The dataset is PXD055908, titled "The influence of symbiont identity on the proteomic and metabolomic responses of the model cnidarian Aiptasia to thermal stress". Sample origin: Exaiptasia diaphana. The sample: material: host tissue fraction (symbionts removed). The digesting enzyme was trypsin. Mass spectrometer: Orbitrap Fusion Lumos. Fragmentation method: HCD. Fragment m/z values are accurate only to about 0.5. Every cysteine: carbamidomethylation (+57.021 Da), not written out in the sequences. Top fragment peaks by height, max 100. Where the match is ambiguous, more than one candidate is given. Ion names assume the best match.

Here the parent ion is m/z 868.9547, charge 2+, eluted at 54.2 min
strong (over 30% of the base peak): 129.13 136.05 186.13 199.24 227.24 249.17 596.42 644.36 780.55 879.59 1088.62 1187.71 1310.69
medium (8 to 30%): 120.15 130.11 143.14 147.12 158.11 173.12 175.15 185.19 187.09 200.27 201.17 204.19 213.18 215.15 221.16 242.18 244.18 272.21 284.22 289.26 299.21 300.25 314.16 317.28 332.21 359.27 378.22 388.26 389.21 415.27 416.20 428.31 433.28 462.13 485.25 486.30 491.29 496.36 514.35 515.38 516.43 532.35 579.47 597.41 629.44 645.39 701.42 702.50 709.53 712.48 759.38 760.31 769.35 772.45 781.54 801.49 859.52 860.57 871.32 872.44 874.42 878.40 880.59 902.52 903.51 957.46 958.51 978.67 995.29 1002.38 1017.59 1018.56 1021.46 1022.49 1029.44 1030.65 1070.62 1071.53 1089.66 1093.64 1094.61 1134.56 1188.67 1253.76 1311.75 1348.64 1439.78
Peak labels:
- 147.12: y1 +K
- 204.19: y2 +G
- 317.28: y3 +I
- 388.26: y4 +A
- 516.43: y5 +Q
- 629.44: y6 +I
- 801.49: y8 +GD
- 902.52: y9 +T
- 1017.59: y10 +D
- 1088.62: y11 +A
- 1187.71: y12 +V
- 249.17: b2 +TF
- 129.13: y1-H2O
- 186.13: y2-H2O
- 299.21: y3-H2O
- 1070.62: y11-H2O
- 332.21: b3-H2O
- 433.28: b4-H2O
- 532.35: b5-H2O
- 221.16: a2
- 120.15: imm(F)
- 903.51: y9 13C
- 1018.56: y10 13C
- 1089.66: y11 13C
- 1188.67: y12 13C
Rank 1: TFTTVVADTGDIQAIGK
ID confidence: 99%
Modifications: none
Chemical formula: C76H125N19O27
Calculated mass: 1735.8992 Da
Error: -2.5 ppm
Backbone bonds with an ion: 12 of 16
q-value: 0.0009
Source protein: Transaldolase (A0A913XTA4)
Protein's organism: Exaiptasia diaphana
Residues the ladder does not order: T1-F2, T3-V5, G10-D11